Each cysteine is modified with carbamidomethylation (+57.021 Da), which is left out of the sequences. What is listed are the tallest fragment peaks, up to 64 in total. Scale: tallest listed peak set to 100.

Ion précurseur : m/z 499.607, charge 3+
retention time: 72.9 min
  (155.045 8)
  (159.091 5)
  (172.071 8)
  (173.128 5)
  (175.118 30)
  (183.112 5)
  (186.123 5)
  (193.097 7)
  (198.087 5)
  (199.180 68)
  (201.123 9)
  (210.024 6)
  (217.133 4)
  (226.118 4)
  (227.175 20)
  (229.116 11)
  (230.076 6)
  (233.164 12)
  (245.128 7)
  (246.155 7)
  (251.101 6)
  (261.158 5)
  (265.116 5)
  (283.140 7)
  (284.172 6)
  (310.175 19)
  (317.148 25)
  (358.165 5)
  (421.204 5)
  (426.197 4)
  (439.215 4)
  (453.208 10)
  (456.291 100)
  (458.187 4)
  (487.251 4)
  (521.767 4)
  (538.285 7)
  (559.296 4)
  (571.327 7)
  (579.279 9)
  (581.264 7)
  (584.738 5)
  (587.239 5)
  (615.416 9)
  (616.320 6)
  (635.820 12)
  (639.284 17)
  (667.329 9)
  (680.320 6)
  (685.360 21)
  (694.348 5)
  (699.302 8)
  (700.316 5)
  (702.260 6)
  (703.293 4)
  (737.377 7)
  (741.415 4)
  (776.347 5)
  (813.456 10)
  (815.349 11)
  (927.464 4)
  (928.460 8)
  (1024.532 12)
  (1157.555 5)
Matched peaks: 175.118 -> y1, 199.180 -> a2, 201.123 -> ID-CO internal, 227.175 -> b2, 229.116 -> ID internal, 230.076 -> DN internal, 246.155 -> y2, 456.291 -> y4, 458.187 -> IDND internal, 521.767 -> y9 2+, 579.279 -> y10 2+, 635.820 -> y11 2+, 667.329 -> b6-NH3, 685.360 -> y6, 813.456 -> y7, 1157.555 -> y10
What it could be:
1) LLIDNDKNDPLAR (0.99)
Modified residues: none
Formula: C64H109N19O22
Share of listed intensity explained: 49%
Bond coverage: 8 of 12
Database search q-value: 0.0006
Measured neutral mass: 1495.799 Da
Stretches of unproven order: N5-D6, N8-D9, P10-L11

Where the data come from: The proteins were cleaved with trypsin. Acquisition instrument: Q Exactive.